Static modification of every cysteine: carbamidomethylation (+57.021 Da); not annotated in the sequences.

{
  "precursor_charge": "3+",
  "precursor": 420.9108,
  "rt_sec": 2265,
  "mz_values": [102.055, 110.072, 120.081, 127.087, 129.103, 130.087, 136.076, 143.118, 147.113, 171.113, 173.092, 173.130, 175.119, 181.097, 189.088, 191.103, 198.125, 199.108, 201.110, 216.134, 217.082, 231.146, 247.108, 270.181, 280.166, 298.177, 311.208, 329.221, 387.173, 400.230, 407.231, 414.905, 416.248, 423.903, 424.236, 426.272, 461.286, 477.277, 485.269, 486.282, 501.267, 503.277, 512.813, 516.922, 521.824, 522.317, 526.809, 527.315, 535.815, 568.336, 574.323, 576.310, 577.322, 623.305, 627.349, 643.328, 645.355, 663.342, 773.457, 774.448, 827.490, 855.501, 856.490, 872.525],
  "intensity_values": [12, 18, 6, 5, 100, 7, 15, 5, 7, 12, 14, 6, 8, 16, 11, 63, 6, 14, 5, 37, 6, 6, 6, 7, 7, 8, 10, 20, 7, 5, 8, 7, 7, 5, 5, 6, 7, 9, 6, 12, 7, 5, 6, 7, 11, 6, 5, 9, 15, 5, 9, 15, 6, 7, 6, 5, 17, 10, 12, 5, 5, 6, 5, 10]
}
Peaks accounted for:
y2-H2O: 173.092
y2: 191.103
b2-H2O: 198.125
b2-NH3: 199.108
b2: 216.134
int PTV-H2O: 280.166
int PTV: 298.177
b3-H2O: 311.208
b3: 329.221
p-H2O+++: 414.905
b4: 416.248
int KPTV: 426.272
b10-H2O++: 477.277
b5-H2O: 485.269
b10++: 486.282
b5: 503.277
b11-H2O++: 526.809
b11++: 535.815
b6: 574.323
b12-H2O++: 577.322
b7-H2O: 627.349
b7: 645.355
b8: 773.457
First choice: SKLSSAAKPTVTA (0.99)
Calculated monoisotopic mass: 1259.7085 Da; Share of listed intensity explained: 42%; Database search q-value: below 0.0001; Observed mass: 1259.711 Da; Order not shown by the fragments: S1-K2, P9-T10, T12-A13

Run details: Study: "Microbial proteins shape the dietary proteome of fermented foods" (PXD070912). Conditions of this sample: material: tempeh; extract: SDS lysate, S-Trap tryptic peptides. Cleavage enzyme: trypsin. Fragment spectra were generated by HCD and measured on Orbitrap Exploris 480.